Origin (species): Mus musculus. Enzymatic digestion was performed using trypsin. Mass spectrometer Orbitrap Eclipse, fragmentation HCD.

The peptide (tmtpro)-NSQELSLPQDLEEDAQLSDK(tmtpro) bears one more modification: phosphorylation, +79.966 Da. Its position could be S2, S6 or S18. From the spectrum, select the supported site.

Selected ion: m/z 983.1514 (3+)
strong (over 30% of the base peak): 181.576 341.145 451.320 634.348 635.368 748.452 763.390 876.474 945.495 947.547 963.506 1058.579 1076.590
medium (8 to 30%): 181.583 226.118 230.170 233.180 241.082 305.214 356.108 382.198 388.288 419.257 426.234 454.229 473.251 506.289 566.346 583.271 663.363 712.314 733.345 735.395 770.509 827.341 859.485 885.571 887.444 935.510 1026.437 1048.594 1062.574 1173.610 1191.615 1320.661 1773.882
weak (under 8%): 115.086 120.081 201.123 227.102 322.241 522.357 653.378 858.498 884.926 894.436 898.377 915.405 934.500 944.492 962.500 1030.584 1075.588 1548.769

The modification is located at S18, i.e. (tmtpro)-NSQELSLPQDLEEDAQLS(ph)DK(tmtpro). The site that agrees with y3 at 733.345, b6 at 963.506 and b7 at 1076.590 is S18 and not S6. The signal assigned to b4 at 763.390, b6 at 963.506 and b7 at 1076.590 is compatible with S18 and not with S2.

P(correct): 99%
Marked peaks: y1 (451.320), y2 (566.346), y3 (733.345), b1 (419.257), b2 (506.289), b3 (634.348), b4 (763.390), b5 (876.474), b6 (963.506), b7 (1076.590), y3-H3PO4 (635.368), y4-H3PO4 (748.452), y6-H3PO4 (947.547), y7-H3PO4 (1062.574), y8-H3PO4 (1191.615), y9-H3PO4 (1320.661), y11-H3PO4 (1548.769), y13-H3PO4 (1773.882), y13-H3PO4^2 (887.444), b6-H2O (945.495), b7-H2O (1058.579), a4 (735.395), a6 (935.510), a7 (1048.594), int LS (201.123), int PQ (226.118), int PQD (341.145), int SLPQ (426.234), int LPQD (454.229), int PQDLE (583.271), int PQDLEE (712.314), whole tag (305.214)